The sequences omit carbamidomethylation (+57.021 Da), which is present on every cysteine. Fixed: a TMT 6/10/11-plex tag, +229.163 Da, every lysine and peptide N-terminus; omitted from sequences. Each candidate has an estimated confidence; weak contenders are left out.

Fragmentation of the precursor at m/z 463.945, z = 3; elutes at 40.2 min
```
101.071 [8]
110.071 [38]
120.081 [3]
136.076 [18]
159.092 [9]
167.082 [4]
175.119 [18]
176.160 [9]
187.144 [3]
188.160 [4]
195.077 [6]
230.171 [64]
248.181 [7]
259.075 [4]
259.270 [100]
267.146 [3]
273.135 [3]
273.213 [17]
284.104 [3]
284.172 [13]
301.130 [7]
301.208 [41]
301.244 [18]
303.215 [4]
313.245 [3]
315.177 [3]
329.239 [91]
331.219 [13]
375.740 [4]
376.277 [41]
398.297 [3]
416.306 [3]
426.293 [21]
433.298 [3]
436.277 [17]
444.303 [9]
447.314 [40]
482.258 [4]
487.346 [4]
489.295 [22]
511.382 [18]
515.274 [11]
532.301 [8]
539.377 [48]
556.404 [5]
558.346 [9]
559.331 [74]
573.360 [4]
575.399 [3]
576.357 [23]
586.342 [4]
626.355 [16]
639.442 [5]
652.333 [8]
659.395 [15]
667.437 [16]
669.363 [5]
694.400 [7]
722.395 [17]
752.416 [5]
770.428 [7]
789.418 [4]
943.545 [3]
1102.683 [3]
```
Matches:
  VPLQM[+15.9949]EAK (confidence 50%)
  VPIQM[+15.9949]EAK (confidence 50%)
The sequence fits with Ile and with Leu.
Observed mass: 1388.813 Da
Assigned peaks, taking the likeliest candidate: b1 = 329.239, y3-NH3 = 559.331, tag ion = 230.171, b3 = 539.377, y1 = 376.277, y2 = 447.314, y3 = 576.357, b2 = 426.293, a1 = 301.244, a3 = 511.382, b4 = 667.437, y4-CH4SO = 659.395, y3-H2O = 558.346, Q immonium = 101.071, a4 = 639.442, a2 = 398.297

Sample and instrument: The sample was obtained from Bacillus subtilis PY79. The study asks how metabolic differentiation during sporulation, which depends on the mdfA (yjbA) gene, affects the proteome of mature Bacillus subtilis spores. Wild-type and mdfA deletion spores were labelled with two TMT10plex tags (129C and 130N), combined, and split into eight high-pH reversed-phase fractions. Conditions of this sample: strain: PY79; material: mature spores; extract: high pH reversed-phase peptide fraction; fraction: 4. Enzyme: trypsin. MS/MS acquired on Orbitrap Fusion.